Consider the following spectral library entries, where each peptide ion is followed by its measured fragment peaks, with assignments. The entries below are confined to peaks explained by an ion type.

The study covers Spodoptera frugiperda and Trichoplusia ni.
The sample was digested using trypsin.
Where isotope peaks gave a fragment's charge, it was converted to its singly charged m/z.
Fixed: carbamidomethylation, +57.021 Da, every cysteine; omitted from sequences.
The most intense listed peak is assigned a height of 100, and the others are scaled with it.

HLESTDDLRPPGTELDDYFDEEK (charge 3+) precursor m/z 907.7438
• 110.072: 100% (imm(H))
• 251.151: 90% (b2)
• 223.155: 73% (a2)
• 1923.895: 37% (y16)
• 362.182: 30% (b3-H2O)
• 147.113: 22% (y1)
• 1891.859: 21% (b17)
• 258.145: 20% (y2-H2O)
• 129.102: 19% (y1-H2O)
• 387.187: 18% (y3-H2O)
• 276.155: 17% (y2)
• 2342.031: 16% (y20)
• 1654.712: 16% (y14)
• 798.330: 16% (b7)
• 136.076: 15% (imm(Y))
• 130.086: 15% (y1-NH3)
• 830.357: 14% (y6)
• 120.081: 13% (imm(F))
• 2453.069: 13% (y21-H2O)
• 520.226: 12% (y4)
• 1067.512: 11% (b9)
• 405.198: 11% (y3)
• 2054.927: 10% (b18)
• 667.294: 9% (y5)
• 1236.047: 9% (y21^2+)
• 380.192: 8% (b3)
• 1548.726: 8% (b14)
• 2317.025: 7% (b20)
• 2038.926: 7% (y17)
Assignment confidence: very strong, 99%

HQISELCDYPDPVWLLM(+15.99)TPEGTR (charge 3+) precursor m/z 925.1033
• 159.092: 100% (imm(W))
• 136.076: 70% (imm(Y))
• 983.424: 65% (b8)
• 559.284: 64% (y5)
• 1146.488: 64% (b9)
• 920.451: 60% (y8)
• 856.451: 56% (y8-CH4SO)
• 660.332: 50% (y6)
• 807.365: 50% (y7)
• 169.134: 49% (internal PV-CO)
• 213.087: 46% (internal PD)
• 1155.616: 44% (y10-CH4SO)
• 1358.569: 42% (b11)
• 969.536: 38% (y9-CH4SO)
• 1219.615: 38% (y10)
• 708.368: 37% (b6)
• 743.368: 35% (y7-CH4SO)
• 266.125: 34% (b2)
• 595.284: 33% (b5)
• 333.188: 28% (y3)
• 1554.686: 26% (b13)
• 272.176: 24% (internal WL-CO)
• 197.129: 23% (internal PV)
• 379.209: 22% (b3)
• 1351.738: 21% (y12-CH4SO)
• 383.208: 19% (internal PVW)
• 175.119: 18% (y1)
• 110.072: 18% (imm(H))
• 409.208: 16% (internal PDPV)
• 310.139: 16% (internal PDP)
• 276.065: 16% (internal CD)
• 300.171: 15% (internal WL)
• 1415.735: 13% (y12)
• 1118.495: 13% (a9)
• 361.198: 12% (b3-H2O)
• 868.399: 11% (b7)
Assignment confidence: very strong, 99%

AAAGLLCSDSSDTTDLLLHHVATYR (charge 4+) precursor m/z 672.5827
• 746.393: 100% (y6)
• 883.452: 84% (y7)
• 143.081: 66% (b2)
• 996.536: 65% (y8)
• 136.076: 63% (imm(Y))
• 115.087: 56% (a2)
• 110.071: 45% (imm(H))
• 609.335: 41% (y5)
• 175.119: 41% (y1)
• 1222.706: 41% (y10)
• 1539.827: 38% (y13)
• 242.150: 37% (internal AGL)
• 1438.779: 36% (y12)
• 510.268: 35% (y4)
• 2030.971: 34% (y18)
• 356.228: 34% (a5)
• 133.043: 34% (imm(C(cam)))
• 1337.732: 32% (y11)
• 274.123: 32% (internal LC)
• 1828.916: 31% (y16)
• 384.223: 29% (b5)
• 1741.887: 28% (y15)
• 442.230: 26% (y7^2+)
• 1654.854: 25% (y14)
• 271.140: 23% (b4)
Assignment confidence: very strong, 99%